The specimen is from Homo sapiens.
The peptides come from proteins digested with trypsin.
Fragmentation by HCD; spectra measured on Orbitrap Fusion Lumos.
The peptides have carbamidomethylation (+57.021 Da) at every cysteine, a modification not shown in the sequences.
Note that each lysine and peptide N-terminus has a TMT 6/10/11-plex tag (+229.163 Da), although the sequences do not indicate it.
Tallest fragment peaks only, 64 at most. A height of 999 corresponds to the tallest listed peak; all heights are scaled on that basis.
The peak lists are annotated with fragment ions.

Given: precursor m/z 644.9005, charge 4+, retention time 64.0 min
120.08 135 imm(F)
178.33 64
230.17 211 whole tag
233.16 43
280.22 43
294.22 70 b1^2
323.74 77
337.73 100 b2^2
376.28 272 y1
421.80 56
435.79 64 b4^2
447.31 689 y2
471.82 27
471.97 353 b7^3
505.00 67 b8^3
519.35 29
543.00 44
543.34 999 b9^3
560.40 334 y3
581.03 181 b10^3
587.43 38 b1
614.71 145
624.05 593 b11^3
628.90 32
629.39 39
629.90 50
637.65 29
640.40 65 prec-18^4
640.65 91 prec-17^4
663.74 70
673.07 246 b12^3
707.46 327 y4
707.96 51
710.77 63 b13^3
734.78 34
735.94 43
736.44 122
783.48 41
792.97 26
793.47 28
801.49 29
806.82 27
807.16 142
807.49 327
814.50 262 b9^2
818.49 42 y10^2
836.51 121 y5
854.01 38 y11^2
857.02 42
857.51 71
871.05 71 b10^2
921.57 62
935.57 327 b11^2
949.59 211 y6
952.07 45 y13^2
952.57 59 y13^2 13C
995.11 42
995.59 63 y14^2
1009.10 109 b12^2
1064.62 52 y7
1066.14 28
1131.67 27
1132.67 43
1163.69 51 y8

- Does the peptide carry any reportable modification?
  No, there is none to report.

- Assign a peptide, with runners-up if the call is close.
  KSPVAKDVDLEFLAK 99%